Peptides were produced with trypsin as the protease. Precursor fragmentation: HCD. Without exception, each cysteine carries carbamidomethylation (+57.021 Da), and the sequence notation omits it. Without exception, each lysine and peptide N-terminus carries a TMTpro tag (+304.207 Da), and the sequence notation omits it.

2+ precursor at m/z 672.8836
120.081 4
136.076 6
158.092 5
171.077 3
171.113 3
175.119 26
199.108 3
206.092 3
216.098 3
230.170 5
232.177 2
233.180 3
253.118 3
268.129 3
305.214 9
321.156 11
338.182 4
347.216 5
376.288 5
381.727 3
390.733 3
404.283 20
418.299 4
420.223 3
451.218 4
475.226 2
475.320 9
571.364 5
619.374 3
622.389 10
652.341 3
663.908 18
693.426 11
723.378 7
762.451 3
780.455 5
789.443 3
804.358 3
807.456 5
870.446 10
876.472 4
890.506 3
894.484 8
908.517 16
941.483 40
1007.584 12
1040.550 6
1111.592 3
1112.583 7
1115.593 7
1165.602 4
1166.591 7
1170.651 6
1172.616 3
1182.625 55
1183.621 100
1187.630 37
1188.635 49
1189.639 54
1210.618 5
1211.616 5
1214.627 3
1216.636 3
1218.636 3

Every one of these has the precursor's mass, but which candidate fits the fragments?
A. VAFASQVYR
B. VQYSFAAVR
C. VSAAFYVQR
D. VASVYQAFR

Answer: A

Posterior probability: 0.99
Peak labels: y1 (175.12), y2 (338.18), y5 (652.34), y6 (723.38), y7 (870.45), y8 (941.48), b1 (404.28), b2 (475.32), b3 (622.39), b4 (693.43), b5 (780.46), b6 (908.52), b7 (1007.58), b8 (1170.65), y1-NH3 (158.09), y2-NH3 (321.16), y3-NH3 (420.22), b5-H2O (762.45), b6-H2O (890.51), a1 (376.29), immonium F (120.08), immonium Y (136.08), tag ion (305.21)